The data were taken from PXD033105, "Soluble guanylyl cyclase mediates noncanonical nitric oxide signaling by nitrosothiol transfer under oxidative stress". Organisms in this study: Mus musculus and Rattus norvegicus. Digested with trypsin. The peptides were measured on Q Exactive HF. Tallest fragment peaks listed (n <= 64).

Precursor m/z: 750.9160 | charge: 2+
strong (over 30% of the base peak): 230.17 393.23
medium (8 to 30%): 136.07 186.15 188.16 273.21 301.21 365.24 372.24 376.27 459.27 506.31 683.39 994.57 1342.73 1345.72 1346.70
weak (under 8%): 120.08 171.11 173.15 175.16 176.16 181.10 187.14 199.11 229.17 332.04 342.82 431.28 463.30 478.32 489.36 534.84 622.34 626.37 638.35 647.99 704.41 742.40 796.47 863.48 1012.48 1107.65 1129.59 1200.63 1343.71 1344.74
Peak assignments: 376.27 [y1 +K[TMT6plex]]; 489.36 [y2 +L]; 638.35 [y3 +C[Methylthio]]; 1129.59 [y7]; 1200.63 [y8 +A]; 301.21 [b1 +[TMT6plex]-A]; 372.24 [b2 +A]; 459.27 [b3 +S]; 622.34 [b4 +Y]; 863.48 [b6 +QL]; 1012.48 [b7 +C[Methylthio]]; 273.21 [a1]; 431.28 [a3]; 742.40 [prec-NH3++]; 136.07 [Y immonium]; 230.17 [cleaved tag]
Call: [TMT6plex]-AASYQLC[Methylthio]LK[TMT6plex] (99%)
Modified residues: a TMT 6/10/11-plex tag on the N-terminus, methylthio (MMTS) blocking on C7 and a TMT 6/10/11-plex tag on K9; Backbone bonds with an ion: 7 of 8; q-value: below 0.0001; Residues whose order the peaks leave open: Q5-L6
Another precursor seems to contribute: [TMT6plex]-YLPTLGYSK[TMT6plex] (2+), giving 463.30 [y2]; 506.31 [b2]; 626.37 [y3]; 683.39 [y4]; 704.41 [b4]; 796.47 [y5]; 994.57 [y7]; 1107.65 [y8]